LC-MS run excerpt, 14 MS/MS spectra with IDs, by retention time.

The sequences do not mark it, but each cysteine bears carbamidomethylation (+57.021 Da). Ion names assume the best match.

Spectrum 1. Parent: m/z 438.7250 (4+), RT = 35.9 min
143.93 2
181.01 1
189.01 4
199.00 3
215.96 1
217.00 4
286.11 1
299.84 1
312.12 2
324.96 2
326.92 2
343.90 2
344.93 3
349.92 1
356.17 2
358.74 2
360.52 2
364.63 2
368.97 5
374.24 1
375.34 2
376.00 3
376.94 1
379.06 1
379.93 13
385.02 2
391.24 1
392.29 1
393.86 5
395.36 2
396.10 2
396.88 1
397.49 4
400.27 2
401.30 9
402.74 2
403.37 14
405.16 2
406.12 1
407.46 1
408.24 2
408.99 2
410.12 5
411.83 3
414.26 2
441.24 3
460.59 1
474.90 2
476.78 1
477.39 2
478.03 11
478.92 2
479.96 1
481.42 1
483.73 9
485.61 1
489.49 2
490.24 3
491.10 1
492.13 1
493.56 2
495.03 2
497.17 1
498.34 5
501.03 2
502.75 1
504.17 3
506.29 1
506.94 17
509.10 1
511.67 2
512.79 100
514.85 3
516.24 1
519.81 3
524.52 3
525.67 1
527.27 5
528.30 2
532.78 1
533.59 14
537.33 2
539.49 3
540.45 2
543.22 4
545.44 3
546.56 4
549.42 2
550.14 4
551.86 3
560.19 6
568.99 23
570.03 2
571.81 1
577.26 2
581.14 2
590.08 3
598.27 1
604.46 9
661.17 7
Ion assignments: 533.59 y10 2+, 568.99 y11 2+ +A, 483.73 y14 3+ +QLA, 512.79 y15 3+ +S, 217.00 b2 +DT, 379.93 b8 2+ or y11 3+, 403.37 y12 3+ or b12-H2O 3+, 506.94 y15-H2O 3+ or y15-NH3 3+, 604.46 y12 2+ or b12-H2O 2+
Candidate sequences:
* DTSQLAAASRSHSKHGV (very strong)
Mods: none
Chemical formula: C71H118N26O26
Error: -0.1 ppm
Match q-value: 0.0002

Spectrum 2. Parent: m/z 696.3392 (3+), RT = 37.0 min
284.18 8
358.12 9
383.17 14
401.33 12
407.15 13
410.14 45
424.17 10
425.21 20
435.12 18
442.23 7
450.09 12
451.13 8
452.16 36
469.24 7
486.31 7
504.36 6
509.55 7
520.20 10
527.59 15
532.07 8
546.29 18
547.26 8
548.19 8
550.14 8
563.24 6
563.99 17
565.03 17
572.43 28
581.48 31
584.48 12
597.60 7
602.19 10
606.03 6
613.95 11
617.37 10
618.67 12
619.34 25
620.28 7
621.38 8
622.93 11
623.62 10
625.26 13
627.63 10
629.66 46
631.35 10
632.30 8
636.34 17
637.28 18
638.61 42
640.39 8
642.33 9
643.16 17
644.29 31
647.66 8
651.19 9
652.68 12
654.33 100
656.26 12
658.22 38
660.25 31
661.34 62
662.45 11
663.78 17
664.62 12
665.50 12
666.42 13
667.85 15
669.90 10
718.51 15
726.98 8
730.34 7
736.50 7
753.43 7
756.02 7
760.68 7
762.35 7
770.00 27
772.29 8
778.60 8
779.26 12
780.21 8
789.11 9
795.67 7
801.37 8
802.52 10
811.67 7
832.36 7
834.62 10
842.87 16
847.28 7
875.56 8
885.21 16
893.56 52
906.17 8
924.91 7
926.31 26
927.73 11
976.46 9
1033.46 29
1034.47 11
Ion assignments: 504.36 y4, 617.37 y5 +L, 718.51 y6 +T, 832.36 y7 +N, 976.46 y9 +GS, 1033.46 y10 +G, 581.48 y11 2+ +Q, 842.87 y15 2+, 893.56 y16 2+ +T, 658.22 y18 3+ +SV, 660.25 b6, 926.31 b8 +EH, 358.12 y3-H2O, 486.31 y4-H2O, 772.29 b7-NH3, 1034.47 y10 isotope
Candidate sequences:
* DSVTKEEHQGGSNTLQQTK (very strong)
Mods: none
Chemical formula: C84H139N27O35
Error: +1.5 ppm
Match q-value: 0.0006

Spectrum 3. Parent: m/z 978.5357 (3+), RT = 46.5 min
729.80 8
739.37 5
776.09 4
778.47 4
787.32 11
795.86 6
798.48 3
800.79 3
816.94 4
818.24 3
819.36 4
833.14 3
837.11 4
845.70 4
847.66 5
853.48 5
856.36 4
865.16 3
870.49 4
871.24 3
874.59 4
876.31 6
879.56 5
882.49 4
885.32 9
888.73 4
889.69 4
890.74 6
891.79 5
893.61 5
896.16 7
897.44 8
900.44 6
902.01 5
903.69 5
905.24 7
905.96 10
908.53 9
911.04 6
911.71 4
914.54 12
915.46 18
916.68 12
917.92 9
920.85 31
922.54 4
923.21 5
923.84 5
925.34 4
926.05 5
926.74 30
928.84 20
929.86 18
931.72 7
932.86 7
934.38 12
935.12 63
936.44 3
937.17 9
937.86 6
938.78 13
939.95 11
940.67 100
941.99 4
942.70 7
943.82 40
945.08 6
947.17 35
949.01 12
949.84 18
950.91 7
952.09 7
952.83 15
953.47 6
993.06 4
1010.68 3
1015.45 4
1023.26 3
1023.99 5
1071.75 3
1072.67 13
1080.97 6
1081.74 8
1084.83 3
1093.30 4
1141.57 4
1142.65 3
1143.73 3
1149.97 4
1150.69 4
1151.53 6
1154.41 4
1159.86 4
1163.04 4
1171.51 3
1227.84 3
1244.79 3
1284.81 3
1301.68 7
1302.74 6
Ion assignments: 915.46 y9, 940.67 y25 3+, 787.32 b20 3+, 949.01 b25 3+
Candidate sequences:
* DAKFRRNQKFANRGTVEAIRQAKASA (strong)
Mods: none
Chemical formula: C125H209N45O37
Error: -0.1 ppm
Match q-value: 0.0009

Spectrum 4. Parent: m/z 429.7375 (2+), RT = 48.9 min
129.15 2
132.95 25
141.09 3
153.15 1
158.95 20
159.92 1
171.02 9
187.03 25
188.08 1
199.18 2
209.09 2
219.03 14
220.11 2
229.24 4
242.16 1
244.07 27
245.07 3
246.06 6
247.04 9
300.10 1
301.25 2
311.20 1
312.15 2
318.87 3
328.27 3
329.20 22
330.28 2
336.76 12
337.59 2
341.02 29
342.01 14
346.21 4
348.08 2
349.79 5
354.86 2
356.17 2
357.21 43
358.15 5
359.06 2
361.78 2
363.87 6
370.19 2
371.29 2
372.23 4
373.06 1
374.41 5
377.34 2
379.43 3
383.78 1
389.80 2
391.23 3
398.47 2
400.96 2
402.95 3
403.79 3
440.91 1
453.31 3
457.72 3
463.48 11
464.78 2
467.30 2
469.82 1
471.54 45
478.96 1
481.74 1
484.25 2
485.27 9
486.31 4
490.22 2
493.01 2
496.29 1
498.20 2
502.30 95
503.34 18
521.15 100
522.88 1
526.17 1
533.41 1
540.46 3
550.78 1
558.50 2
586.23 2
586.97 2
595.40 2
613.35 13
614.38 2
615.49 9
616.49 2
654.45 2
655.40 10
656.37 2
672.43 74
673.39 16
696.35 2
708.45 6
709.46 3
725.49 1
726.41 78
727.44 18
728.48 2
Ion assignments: 132.95 y1 +N, 246.06 y2 +L, 502.30 y4 +KQ, 615.49 y5 +L, 672.43 y6 +G, 336.76 y6 2+, 372.23 y7 2+ +A, 187.03 b2 +DA, 244.07 b3 +G, 357.21 b4 +L, 485.27 b5 +K, 613.35 b6 +Q, 726.41 b7 +L, 356.17 y3-H2O, 655.40 y6-NH3, 467.30 b5-H2O, 708.45 b7-H2O, 158.95 a2, 329.20 a4, 358.15 b4 isotope, 503.34 y4 isotope, 614.38 b6 isotope, 616.49 y5 isotope, 656.37 y6-NH3 isotope, 673.39 y6 isotope, 727.44 b7 isotope
Candidate sequences:
* DAGLKQLN (very strong)
Mods: none
Chemical formula: C36H63N11O13
Error: -0.3 ppm
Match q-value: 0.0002

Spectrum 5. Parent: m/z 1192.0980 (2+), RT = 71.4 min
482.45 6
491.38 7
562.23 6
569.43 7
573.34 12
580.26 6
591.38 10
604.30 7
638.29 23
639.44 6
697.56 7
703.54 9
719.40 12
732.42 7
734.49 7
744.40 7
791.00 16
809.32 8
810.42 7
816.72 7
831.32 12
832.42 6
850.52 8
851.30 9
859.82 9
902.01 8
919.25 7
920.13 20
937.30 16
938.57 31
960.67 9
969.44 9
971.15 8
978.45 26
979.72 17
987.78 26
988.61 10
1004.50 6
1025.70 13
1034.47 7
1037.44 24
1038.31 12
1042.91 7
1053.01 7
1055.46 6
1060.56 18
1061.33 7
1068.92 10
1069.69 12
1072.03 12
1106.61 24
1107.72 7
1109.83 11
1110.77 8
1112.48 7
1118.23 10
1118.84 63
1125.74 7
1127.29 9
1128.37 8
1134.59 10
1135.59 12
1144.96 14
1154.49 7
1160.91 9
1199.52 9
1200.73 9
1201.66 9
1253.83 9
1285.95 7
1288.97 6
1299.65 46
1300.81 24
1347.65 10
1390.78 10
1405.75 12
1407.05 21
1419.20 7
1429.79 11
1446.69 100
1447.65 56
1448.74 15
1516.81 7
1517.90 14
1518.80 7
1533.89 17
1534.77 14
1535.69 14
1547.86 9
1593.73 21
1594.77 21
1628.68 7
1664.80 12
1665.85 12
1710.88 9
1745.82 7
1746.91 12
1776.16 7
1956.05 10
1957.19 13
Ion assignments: 638.29 y5, 978.45 y8 +KPD, 1106.61 y9 +K, 1446.69 y12 +PNE, 1593.73 y13 +F, 1664.80 y14 +A, 1134.59 y19 2+, 591.38 b5, 719.40 b6 +Q, 1034.47 b9 +AFP, 1405.75 b12 +NEK, 703.54 b12 2+, 1533.89 b13 +K, 1745.82 b15 +PD, 1118.84 b19 2+, 491.38 y4-H2O, 1125.74 y19-H2O 2+, 573.34 b5-H2O, 1516.81 b13-NH3, 1956.05 y16 or b17-H2O, 639.44 y5 isotope, 1107.72 y9 isotope, 1447.65 y12 isotope, 1534.77 b13 isotope, 1594.77 y13 isotope, 1665.85 y14 isotope
Candidate sequences:
* DAIKYQAFPNEKKPDEVYVE (very strong)
Mods: none
Chemical formula: C109H163N25O35
Error: +3.0 ppm
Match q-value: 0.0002

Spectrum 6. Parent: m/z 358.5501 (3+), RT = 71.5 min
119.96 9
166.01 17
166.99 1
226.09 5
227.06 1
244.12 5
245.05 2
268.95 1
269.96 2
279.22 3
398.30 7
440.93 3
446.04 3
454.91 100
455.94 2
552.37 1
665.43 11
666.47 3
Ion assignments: 166.01 y1 +F, 279.22 y2 +I, 244.12 b2 +DK, 398.30 b7 2+, 454.91 b8 2+ +I, 665.43 b6-NH3, 119.96 imm(F), 666.47 b6-NH3 isotope
Candidate sequences:
* DKPKNVLIF (strong)
Mods: none
Chemical formula: C51H84N12O13
Error: +0.4 ppm
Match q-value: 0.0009

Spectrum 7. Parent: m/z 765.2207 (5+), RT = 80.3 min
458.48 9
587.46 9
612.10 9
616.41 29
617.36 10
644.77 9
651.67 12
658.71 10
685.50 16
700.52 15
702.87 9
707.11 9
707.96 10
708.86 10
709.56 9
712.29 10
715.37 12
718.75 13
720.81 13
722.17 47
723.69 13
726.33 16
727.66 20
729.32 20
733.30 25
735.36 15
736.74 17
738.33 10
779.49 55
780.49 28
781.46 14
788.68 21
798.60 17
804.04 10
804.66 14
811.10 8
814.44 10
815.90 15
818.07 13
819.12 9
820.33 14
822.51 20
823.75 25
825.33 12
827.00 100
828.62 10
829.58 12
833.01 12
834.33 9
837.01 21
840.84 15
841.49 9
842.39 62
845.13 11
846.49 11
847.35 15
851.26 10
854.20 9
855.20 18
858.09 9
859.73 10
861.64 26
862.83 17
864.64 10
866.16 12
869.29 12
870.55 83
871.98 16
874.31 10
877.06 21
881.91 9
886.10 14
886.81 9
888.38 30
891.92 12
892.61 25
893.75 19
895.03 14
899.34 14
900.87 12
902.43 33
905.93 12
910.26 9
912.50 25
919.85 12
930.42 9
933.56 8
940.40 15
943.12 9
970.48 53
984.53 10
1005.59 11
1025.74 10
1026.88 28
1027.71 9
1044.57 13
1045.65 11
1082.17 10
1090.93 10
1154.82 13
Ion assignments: 616.41 y6, 779.49 y7 +Y, 892.61 y8 +I, 1005.59 y9 +L, 1026.88 y17 2+, 1090.93 y18 2+ +Q, 1044.57 b9, 943.12 b16 2+, 617.36 y6 isotope, 780.49 y7 isotope, 1045.65 b9 isotope
Candidate sequences:
* DTKISELKEKIQTQQNYEVERQKLIYSGRILA (very strong)
Mods: none
Chemical formula: C168H281N47O54
Error: -0.4 ppm
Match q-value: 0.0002

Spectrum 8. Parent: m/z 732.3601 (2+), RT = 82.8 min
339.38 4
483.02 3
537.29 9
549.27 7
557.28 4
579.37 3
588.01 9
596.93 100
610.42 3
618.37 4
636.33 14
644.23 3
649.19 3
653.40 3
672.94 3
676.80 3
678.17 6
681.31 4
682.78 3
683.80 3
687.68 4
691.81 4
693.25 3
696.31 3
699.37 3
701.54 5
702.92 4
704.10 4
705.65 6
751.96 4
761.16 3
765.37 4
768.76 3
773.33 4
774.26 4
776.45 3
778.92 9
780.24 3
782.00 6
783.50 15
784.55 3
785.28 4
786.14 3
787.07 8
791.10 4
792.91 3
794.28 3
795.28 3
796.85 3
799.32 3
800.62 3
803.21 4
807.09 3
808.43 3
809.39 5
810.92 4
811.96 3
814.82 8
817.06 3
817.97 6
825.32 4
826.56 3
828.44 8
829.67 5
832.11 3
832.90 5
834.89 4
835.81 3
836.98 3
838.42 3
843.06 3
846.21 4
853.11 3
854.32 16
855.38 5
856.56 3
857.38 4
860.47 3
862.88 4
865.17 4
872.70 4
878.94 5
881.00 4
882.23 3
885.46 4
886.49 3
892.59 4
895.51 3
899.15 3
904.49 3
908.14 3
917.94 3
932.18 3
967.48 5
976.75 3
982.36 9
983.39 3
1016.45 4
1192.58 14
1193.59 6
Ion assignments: 549.27 y5, 636.33 y6 +S, 783.50 y7 +F, 854.32 y8 +A, 982.36 y9 +Q, 1192.58 y11 +PL, 596.93 y11 2+, 610.42 b6, 681.31 b7 +A, 828.44 b8 +F, 765.37 y7-H2O, 588.01 y11-H2O 2+, 784.55 y7 isotope, 855.38 y8 isotope, 983.39 y9 isotope, 1193.59 y11 isotope
Candidate sequences:
* DGVPLQAFSGSERT (very strong)
Mods: none
Chemical formula: C62H98N18O23
Error: +0.3 ppm
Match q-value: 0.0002

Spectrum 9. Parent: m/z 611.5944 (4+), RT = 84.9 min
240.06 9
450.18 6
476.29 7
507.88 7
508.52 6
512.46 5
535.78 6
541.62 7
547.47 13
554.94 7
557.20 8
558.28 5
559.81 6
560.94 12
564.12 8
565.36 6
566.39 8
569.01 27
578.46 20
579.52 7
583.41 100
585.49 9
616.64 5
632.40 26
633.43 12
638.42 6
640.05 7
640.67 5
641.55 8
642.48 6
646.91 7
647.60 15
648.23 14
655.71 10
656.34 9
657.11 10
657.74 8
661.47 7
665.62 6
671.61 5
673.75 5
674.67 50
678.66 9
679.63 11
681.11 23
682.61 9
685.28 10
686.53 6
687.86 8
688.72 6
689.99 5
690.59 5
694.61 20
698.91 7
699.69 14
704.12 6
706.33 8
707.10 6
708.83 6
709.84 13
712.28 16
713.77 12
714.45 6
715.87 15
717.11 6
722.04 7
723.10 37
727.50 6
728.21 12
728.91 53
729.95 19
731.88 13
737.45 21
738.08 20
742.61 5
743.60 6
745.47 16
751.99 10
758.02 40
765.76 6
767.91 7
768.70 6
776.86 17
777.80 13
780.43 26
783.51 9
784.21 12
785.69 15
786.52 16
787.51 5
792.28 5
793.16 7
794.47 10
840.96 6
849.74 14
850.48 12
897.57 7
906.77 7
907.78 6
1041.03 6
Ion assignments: 476.29 y4, 632.40 y6 +GV, 745.47 y7 +I, 715.87 y13 2+, 728.91 y20 3+, 758.02 y21 3+ +S, 694.61 b20 3+, 776.86 b15-H2O 2+ or y22 3+, 633.43 y6 isotope
Candidate sequences:
* DGSGSVQRKVVQSLEKIGVLEKS (very strong)
Mods: none
Chemical formula: C104H183N31O36
Error: +1.8 ppm
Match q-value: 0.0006

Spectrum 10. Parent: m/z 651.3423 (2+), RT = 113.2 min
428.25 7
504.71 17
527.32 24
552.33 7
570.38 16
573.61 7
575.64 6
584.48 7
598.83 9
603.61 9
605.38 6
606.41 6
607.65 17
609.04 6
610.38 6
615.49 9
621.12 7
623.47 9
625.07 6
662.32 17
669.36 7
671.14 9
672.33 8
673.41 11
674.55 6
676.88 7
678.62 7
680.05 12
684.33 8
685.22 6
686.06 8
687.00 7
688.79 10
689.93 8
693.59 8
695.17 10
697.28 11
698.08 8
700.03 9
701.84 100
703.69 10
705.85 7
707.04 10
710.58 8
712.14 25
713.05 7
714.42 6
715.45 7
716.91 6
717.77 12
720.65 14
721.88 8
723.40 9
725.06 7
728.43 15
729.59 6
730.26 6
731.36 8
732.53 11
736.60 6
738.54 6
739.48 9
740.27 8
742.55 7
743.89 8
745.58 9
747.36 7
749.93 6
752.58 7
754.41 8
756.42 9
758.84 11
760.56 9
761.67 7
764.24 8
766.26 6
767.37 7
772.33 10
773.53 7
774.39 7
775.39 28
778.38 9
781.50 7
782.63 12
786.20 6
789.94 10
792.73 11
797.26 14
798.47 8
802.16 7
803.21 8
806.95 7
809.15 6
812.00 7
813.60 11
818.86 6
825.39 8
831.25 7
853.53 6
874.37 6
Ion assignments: 605.38 y6, 662.32 y7 +G, 775.39 y8 +I, 428.25 b4, 527.32 b5 +V
Candidate sequences:
* DAQIVIGTPGTVM (strong)
Mods: none
Chemical formula: C56H96N14O19S
Error: +0.3 ppm
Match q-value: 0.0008

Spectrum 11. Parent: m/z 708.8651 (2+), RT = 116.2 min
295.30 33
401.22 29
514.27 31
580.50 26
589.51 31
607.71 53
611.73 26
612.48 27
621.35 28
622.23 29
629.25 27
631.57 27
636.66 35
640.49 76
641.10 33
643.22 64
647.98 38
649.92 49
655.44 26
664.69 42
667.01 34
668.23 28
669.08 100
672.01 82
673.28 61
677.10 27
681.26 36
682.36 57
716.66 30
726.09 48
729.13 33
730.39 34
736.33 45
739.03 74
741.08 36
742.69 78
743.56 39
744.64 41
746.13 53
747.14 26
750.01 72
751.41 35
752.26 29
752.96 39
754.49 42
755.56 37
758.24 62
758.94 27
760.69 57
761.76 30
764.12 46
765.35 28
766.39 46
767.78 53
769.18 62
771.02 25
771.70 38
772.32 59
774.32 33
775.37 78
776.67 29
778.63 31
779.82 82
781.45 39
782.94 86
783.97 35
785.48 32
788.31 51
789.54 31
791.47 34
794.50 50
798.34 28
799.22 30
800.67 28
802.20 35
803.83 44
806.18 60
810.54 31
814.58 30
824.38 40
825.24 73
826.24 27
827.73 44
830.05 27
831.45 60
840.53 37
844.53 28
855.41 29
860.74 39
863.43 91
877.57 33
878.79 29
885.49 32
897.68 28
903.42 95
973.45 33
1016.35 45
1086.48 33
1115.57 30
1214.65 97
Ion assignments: 673.28 y6, 788.31 y7 +D, 903.42 y8 +D, 1016.35 y9 +I, 1115.57 y10 +V, 1214.65 y11 +V, 401.22 b4, 514.27 b5 +I, 629.25 b6 +D, 973.45 b9 +DTQ, 1086.48 b10 +L, 655.44 y6-H2O
Candidate sequences:
* DSVVIDDTQLQAI (strong)
Mods: none
Chemical formula: C60H101N15O24
Error: +0.9 ppm
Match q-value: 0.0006

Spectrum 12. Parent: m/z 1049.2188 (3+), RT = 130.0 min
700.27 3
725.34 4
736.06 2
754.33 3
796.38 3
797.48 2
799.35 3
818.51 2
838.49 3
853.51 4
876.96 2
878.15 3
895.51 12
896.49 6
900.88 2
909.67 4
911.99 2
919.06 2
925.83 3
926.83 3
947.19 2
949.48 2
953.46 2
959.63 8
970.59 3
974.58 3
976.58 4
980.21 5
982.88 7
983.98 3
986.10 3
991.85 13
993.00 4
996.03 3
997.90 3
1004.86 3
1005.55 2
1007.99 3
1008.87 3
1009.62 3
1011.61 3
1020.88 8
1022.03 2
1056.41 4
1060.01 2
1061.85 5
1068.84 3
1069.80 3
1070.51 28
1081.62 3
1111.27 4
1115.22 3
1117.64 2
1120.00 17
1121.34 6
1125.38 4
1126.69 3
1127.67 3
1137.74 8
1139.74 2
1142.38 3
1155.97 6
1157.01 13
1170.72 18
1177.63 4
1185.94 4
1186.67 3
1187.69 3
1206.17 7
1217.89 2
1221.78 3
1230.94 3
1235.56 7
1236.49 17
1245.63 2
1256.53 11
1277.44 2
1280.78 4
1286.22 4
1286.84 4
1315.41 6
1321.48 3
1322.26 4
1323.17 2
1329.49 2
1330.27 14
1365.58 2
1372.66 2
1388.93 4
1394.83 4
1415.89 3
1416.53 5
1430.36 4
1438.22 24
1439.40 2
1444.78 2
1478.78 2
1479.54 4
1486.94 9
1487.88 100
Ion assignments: 1256.53 y23 2+, 1438.22 b26 2+, 991.85 b27 3+ +V
Candidate sequences:
* DAESTMTVGTYLAQRLVEIGIKNHFVVPG (strong)
Mods: none
Chemical formula: C140H225N37O43S
Error: +2.2 ppm
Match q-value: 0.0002

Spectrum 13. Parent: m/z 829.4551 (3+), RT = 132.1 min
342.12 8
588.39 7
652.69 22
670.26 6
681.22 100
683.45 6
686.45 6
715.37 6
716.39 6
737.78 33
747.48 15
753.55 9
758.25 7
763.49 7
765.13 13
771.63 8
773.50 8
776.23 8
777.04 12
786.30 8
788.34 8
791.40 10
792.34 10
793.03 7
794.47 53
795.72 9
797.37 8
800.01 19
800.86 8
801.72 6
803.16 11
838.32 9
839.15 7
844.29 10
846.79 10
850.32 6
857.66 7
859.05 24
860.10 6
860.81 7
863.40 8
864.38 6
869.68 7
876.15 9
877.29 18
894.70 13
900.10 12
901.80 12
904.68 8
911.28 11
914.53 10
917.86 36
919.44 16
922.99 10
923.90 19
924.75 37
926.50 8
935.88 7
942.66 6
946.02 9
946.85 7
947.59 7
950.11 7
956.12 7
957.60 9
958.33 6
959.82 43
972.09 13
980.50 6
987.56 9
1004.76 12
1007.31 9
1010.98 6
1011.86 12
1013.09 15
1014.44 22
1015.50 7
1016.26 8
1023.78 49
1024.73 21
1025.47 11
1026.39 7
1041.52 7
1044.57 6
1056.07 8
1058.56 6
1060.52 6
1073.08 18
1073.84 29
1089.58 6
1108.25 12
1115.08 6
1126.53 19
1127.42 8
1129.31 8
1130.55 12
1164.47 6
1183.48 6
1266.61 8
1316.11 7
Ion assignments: 681.22 y12 2+, 737.78 y13 2+ +L, 923.90 y16 2+ +MEL, 959.82 y17 2+ +A, 1023.78 y18 2+ +Q, 1073.08 y19 2+ +V, 1129.31 y20 2+ +I, 342.12 b3 +DLI, 900.10 b8, 1013.09 b9 +L, 1126.53 b10 +L, 1183.48 b11 +G, 1108.25 b10-H2O, 1014.44 b19 2+ or y18-H2O 2+, 1127.42 b10 isotope
Candidate sequences:
* DLIVQAMELLGEPVGIVYSRQR (strong)
Mods: none
Chemical formula: C110H184N30O33S
Error: +2.9 ppm
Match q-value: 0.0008

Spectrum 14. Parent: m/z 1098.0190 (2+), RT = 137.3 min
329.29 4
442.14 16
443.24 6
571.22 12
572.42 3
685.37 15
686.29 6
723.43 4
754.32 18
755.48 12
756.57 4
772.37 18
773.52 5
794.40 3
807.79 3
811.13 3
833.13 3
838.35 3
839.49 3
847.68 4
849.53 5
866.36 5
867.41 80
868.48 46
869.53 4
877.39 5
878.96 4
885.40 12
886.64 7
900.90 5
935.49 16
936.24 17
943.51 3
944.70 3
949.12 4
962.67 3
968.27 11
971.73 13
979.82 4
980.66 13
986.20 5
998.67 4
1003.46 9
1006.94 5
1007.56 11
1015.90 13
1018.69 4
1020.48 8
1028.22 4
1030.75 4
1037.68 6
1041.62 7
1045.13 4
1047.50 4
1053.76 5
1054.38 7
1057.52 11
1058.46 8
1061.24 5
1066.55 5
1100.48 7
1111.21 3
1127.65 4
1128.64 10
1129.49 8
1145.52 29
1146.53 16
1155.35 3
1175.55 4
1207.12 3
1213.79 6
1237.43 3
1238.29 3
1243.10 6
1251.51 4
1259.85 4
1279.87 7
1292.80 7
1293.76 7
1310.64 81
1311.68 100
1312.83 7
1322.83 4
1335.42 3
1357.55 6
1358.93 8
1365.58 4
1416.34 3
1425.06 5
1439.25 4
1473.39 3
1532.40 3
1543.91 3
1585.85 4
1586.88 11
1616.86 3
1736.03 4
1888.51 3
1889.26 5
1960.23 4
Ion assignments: 723.43 y7, 838.35 y8 +D, 1100.48 y10 +DF, 1310.64 y12 +PL, 329.29 b3 +[Acetyl]-SAQ, 442.14 b4 +I, 571.22 b5 +E, 685.37 b6 +N, 772.37 b7 +S, 885.40 b8 +I, 1357.55 b12, 1585.85 b14 +DL, 754.32 b7-H2O, 867.41 b8-H2O, 443.24 b4 isotope, 572.42 b5 isotope, 686.29 b6 isotope, 773.52 b7 isotope, 868.48 b8-H2O isotope
Candidate sequences:
* [Acetyl]-SAQIENSIPLDFDLGNMAAF (very strong)
Mods: acetylation on the N-terminus
Chemical formula: C97H147N23O33S
Error: -0.8 ppm
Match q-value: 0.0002

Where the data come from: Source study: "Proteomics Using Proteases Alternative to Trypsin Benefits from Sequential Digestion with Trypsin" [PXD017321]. The sample was taken from Schizosaccharomyces pombe OY26. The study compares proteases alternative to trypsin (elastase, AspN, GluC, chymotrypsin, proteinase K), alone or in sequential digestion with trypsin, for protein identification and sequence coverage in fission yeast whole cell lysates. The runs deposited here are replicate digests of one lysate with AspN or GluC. The sample: strain: oy26; material: whole cell lysate; extract: in-gel digest with AspN. Protease: Asp-N. MS/MS on LTQ Orbitrap Elite, fragmentation by CID. Fragment masses are of low resolution, good to about 0.5 m/z.